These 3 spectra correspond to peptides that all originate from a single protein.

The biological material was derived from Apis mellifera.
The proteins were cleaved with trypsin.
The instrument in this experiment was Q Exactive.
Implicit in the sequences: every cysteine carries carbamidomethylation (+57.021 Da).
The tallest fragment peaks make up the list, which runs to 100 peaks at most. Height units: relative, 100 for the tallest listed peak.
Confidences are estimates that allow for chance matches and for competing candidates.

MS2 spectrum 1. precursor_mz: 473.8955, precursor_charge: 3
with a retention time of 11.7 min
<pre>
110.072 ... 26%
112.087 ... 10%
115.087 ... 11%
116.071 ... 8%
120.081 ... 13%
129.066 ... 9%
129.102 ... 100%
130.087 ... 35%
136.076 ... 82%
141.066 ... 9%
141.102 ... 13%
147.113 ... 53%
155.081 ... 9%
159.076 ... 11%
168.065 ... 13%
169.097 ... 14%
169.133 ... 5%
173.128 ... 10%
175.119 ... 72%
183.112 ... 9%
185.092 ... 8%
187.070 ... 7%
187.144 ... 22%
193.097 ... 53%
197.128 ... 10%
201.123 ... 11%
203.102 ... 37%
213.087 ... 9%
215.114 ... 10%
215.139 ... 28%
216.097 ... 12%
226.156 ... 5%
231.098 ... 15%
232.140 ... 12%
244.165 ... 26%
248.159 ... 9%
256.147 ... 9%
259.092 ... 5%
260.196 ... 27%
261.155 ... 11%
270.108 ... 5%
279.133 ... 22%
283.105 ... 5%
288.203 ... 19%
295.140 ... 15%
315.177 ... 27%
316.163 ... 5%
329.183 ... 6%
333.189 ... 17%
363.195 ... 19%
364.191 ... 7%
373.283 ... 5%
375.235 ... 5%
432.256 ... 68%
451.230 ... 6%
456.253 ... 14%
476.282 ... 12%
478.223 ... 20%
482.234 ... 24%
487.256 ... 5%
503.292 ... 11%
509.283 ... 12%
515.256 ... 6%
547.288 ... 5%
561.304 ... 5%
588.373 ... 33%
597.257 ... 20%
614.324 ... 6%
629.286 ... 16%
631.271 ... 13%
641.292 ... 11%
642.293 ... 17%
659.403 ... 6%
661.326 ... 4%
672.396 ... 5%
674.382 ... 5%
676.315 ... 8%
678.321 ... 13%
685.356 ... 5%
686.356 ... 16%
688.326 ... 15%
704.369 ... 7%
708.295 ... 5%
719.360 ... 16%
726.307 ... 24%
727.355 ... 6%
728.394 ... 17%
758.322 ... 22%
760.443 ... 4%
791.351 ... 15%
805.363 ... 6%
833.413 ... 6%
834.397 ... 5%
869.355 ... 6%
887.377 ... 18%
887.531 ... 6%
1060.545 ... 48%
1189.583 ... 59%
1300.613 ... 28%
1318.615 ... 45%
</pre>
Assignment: TEELRDEDVGTR - 99%
Annotation:
mz,ion
175.119,y1
432.256,y4
1189.583,y10
1060.545,y9
1318.615,y11
203.102,a2
1300.613,y11-H2O
315.177,y3-H2O
333.189,y3
791.351,y7
231.098,b2
112.087,immonium R-NH3
213.087,b2-H2O
676.315,y6
547.288,y5
316.163,y3-NH3

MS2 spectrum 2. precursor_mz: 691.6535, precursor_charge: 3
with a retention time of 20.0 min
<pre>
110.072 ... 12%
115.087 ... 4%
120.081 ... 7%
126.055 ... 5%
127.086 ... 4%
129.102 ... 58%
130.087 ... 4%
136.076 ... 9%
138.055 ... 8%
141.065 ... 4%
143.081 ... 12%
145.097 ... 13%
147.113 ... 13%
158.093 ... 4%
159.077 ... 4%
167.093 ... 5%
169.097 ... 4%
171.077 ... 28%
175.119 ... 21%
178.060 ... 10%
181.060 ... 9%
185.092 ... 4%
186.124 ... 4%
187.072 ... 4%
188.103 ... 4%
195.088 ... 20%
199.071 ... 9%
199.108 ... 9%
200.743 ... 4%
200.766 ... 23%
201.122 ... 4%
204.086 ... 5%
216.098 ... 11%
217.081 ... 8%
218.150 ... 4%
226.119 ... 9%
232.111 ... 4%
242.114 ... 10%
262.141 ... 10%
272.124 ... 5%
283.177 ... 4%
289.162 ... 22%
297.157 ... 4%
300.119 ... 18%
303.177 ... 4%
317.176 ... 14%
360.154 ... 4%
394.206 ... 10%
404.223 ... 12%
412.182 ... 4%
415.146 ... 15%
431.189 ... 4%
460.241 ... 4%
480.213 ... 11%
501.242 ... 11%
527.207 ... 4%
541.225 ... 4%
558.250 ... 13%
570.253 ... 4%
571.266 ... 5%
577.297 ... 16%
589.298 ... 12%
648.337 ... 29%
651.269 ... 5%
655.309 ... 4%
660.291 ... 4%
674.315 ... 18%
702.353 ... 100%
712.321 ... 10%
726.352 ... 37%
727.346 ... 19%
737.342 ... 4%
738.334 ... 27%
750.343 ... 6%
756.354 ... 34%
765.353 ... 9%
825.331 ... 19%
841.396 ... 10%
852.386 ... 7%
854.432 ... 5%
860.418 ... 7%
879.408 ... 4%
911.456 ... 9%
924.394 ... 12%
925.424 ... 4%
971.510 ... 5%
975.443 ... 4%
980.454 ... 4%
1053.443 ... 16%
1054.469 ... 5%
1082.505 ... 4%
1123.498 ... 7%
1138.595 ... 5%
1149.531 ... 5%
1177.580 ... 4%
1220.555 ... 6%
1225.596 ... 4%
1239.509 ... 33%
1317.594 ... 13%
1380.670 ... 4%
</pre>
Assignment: KADNEPTPPAQVSEESMKD - 99%
Annotation:
mz,ion
756.354,b7
738.334,b7-H2O
825.331,y7
1317.594,y12
558.250,b5
924.394,y8
480.213,y4
262.141,y2
1123.498,y10
1220.555,y11
1149.531,b11
541.225,b5-NH3
297.157,b3-H2O
412.182,b4-NH3
655.309,b6

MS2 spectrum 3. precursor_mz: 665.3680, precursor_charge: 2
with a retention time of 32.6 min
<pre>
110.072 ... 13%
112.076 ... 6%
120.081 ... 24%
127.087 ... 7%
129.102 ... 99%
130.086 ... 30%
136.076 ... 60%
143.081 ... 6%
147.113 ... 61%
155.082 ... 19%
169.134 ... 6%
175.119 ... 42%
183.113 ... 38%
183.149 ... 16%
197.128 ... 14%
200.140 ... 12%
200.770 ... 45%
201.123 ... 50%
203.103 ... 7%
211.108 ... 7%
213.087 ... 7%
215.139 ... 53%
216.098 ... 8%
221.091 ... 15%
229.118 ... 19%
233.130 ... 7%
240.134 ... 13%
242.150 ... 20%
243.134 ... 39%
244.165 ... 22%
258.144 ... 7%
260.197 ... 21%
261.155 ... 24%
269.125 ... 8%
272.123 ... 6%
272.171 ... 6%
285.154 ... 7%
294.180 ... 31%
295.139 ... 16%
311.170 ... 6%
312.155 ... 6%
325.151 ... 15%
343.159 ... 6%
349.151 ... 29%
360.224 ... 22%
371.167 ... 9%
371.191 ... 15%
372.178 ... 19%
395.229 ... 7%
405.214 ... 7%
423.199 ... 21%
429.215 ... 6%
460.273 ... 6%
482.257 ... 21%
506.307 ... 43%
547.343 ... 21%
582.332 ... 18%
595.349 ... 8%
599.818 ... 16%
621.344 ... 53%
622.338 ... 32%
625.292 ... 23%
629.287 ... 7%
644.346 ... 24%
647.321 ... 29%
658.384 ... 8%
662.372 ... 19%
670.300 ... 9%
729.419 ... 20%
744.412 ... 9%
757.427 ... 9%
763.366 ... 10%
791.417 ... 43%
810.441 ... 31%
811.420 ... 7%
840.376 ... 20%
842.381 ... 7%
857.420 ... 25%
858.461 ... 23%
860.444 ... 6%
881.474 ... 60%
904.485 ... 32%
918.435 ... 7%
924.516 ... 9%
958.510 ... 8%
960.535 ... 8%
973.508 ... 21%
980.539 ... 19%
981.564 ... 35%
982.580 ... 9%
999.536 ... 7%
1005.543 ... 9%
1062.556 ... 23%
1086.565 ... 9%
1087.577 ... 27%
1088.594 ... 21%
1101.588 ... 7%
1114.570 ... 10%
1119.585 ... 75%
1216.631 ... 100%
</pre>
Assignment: IPGGTIEDSTVLK - 99%
Annotation:
mz,ion
1216.631,y12
129.102,y1-H2O
1119.585,y11
147.113,y1
791.417,y7
904.485,y8
130.086,y1-NH3
1062.556,y10
547.343,y5
260.197,y2
662.372,y6
599.818,y12-H2O^2+
183.149,a2
1005.543,y9
216.098,internal-GGT
1101.588,y11-H2O

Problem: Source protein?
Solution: T-complex protein 1 subunit gamma (409296, A0A7M7R5A6).

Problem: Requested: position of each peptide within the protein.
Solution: IPGGTIEDSTVLK (207-219), TEELRDEDVGTR (338-349), KADNEPTPPAQVSEESMKD (532-550).

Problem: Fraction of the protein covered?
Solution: They cover 8% of the protein, 44 of its 550 residues.